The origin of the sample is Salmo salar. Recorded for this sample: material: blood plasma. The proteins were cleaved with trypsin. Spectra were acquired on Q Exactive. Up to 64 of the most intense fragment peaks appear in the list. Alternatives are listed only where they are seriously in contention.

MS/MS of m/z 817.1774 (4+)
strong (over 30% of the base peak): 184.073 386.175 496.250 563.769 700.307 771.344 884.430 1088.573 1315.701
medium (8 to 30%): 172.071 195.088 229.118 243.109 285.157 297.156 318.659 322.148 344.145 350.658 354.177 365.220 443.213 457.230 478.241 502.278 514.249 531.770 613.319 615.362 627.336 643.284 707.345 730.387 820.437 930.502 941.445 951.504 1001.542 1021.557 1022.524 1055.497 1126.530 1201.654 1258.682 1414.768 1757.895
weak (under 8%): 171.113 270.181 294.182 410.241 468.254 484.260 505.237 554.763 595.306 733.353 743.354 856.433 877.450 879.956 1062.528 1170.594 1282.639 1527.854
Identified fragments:
* 171.113 = int(IG)
* 172.071 = int(GN)
* 195.088 = b2+
* 229.118 = int(ID)
* 243.109 = int(GNA)
* 270.181 = int(VGL)
* 285.157 = int(IGN)
* 294.182 = y2+
* 322.148 = b6++
* 344.145 = int(IDD)
* 350.658 = b7++
* 365.220 = y3+
* 386.175 = b8++
* 443.213 = int(DDLV)
* 457.230 = int(LIDD)
* 468.254 = a5+
* 478.241 = b5-H2O+
* 496.250 = b5+
* 502.278 = y4+
* 554.763 = b12-H2O++
* 563.769 = b12++
* 615.362 = y5+
* 643.284 = b6+
* 700.307 = b7+
* 707.345 = b8-CH4SO+
* 730.387 = y6+
* 743.354 = a8+
* 771.344 = b8+
* 820.437 = b9-CH4SO+
* 856.433 = a9+
* 877.450 = b10-CH4SO+
* 884.430 = b9+
* 930.502 = y8+
* 941.445 = b10+
* 1001.542 = y9+
* 1055.497 = b11+
* 1062.528 = b12-CH4SO+
* 1088.573 = y10+
* 1126.530 = b12+
* 1201.654 = y11+
* 1258.682 = y12+
* 1315.701 = y13+
* 1414.768 = y14+
* 1527.854 = y15+
* 1757.895 = y17+
Peptide candidates:
#1 HGSTIM[+15.9949]GAIGNAVGLIDDLVGGLSALSDLHAFK: 99%
Error: -0.2 ppm
Share of listed intensity explained: 81%
Backbone bonds with an ion: 23 of 32
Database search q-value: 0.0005
Protein: Alpha-globin (Q91469)
Protein positions: 60-92
Organism: Salmo salar
Measured neutral mass: 3264.680 Da
Residues whose order the peaks leave open: H1-G2, S3-I5, V13-I16, L26-S27, F32-K33